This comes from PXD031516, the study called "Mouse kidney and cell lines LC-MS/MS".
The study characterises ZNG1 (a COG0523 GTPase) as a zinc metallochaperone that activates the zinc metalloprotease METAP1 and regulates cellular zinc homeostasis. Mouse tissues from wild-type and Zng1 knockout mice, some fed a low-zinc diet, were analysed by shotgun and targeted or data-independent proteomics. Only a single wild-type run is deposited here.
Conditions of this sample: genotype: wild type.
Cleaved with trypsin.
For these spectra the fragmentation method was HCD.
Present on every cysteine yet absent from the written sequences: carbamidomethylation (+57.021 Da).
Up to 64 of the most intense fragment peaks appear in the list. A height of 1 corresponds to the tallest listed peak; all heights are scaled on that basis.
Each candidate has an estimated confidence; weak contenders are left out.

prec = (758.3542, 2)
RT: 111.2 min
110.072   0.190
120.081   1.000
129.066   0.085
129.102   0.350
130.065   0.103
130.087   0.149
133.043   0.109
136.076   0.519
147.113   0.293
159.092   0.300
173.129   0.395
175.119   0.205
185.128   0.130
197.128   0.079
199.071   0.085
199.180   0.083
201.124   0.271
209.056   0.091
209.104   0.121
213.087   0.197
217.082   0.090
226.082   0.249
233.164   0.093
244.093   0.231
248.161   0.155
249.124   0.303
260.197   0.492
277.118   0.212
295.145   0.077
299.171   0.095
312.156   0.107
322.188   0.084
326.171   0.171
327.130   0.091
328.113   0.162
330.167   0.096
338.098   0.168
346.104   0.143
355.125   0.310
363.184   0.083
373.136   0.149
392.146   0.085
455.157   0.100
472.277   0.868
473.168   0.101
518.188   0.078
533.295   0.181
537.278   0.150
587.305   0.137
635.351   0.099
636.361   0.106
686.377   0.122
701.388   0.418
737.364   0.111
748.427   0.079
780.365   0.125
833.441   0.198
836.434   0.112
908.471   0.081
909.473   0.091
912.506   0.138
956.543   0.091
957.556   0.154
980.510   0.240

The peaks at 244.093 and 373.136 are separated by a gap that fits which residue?
With a residue mass of 129.043, glutamate (E) matches the gap of 129.043.

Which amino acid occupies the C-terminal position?
That is lysine (K).

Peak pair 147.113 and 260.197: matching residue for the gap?
The gap equals 113.084 and corresponds to leucine or isoleucine (L/I), which has a residue mass of 113.084.

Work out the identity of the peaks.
{"F immonium": 120.081, "y1-H2O": 129.102, "y1-NH3": 130.087, "Y immonium": 136.076, "y1": 147.113, "int DP": 213.087, "b2-H2O": 226.082, "b2": 244.093, "y2": 260.197, "int FF": 295.145, "int VDP": 312.156, "int PDL": 326.171, "int DPD": 328.113, "b3-H2O": 355.125, "b3": 373.136, "y4": 472.277, "b4-H2O": 518.188, "y5": 587.305, "y6": 686.377, "y7": 833.441, "y8": 980.510}

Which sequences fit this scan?
ENEYFFVDPDLK
ID confidence: confident